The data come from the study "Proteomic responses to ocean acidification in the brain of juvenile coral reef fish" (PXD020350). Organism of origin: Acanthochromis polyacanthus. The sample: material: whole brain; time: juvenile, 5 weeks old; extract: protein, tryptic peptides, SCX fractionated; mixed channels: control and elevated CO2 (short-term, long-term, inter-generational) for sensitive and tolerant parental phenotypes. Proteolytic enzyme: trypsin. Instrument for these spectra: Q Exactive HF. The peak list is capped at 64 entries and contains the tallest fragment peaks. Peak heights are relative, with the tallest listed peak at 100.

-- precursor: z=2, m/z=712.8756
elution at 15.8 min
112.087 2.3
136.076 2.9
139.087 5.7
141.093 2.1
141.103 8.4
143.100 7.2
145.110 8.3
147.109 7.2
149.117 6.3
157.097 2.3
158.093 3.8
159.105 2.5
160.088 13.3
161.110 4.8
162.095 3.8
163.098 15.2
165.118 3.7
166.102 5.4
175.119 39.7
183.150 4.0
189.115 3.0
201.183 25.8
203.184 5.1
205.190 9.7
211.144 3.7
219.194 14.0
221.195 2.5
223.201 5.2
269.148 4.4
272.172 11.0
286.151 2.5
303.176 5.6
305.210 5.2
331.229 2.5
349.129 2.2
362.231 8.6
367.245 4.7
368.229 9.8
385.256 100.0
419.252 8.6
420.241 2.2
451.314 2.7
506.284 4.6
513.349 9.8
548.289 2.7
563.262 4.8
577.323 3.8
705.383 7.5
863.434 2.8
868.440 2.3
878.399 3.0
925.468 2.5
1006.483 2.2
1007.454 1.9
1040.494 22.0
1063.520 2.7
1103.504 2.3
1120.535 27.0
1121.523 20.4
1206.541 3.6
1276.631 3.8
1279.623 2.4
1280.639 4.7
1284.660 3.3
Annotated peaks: y1 at 175.119 | y3 at 385.256 | y9 at 1006.483 | y10 at 1063.520 | b1 at 362.231 | b2 at 419.252 | b3 at 506.284 | b4 at 577.323 | b5 at 705.383 | b6 at 868.440 | b7 at 925.468 | b8 at 1040.494 | y1-NH3 at 158.093 | y3-H2O at 367.245 | y3-NH3 at 368.229 | b9-NH3 at 1120.535 | internal PL-CO at 183.150 | internal PL at 211.144 | imm R-NH3 at 112.087 | imm Y at 136.076 | intact tag at 305.210
Possible peptides:
  [iTRAQ8plex]-GGSAQYGDPLR - 99%
Chemical formula: C54[13C]7H97N18[15N]O20